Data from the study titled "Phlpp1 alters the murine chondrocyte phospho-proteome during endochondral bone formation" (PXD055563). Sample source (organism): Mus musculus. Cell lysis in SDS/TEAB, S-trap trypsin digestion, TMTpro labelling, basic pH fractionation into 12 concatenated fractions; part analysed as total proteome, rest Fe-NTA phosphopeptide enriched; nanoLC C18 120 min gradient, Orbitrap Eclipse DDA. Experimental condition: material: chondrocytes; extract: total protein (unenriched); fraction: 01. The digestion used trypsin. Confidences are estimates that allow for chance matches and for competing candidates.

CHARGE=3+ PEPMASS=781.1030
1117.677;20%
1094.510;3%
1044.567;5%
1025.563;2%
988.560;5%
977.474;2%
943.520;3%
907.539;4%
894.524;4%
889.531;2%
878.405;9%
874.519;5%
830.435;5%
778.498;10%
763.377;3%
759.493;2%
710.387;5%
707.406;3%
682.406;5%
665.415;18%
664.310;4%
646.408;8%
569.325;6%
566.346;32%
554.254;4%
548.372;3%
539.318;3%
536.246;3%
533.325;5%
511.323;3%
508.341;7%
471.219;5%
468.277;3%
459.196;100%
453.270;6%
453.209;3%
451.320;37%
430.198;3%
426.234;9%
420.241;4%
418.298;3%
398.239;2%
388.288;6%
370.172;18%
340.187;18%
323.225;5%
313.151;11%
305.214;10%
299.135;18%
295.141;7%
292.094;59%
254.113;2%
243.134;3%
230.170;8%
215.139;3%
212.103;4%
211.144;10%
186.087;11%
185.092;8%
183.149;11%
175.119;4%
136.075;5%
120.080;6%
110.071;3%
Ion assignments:
m/z 185.092: b2
m/z 295.141: int. TNP-H2O
m/z 299.135: b3
m/z 305.214: tag ion
m/z 313.151: int. TNP
m/z 340.187: int. PLE
m/z 370.172: b4
m/z 426.234: int. PSQL
m/z 451.320: y1
m/z 453.209: b5-H2O
m/z 453.270: int. LPLE
m/z 471.219: b5
m/z 539.318: int. PSQLL
m/z 554.254: b6-H2O
m/z 566.346: y2
m/z 665.415: y3
m/z 778.498: y4
m/z 889.531: y5-H2O
m/z 907.539: y5
m/z 1094.510: b11-NH3
m/z 1117.677: y7
Candidate: [Acetyl]-AANATTNPSQLLPLELVDK[TMTpro]
Reliability: confident, 99%
Modified residues: acetylation on the N-terminus and a TMTpro tag on K19
Calculated mass: 2340.2861 Da
Precursor error: +0.4 ppm
Explained intensity: 41%
Cleavages seen: 10 of 18
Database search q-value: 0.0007
Protein's organism: Mus musculus
Neutral mass: 2340.287 Da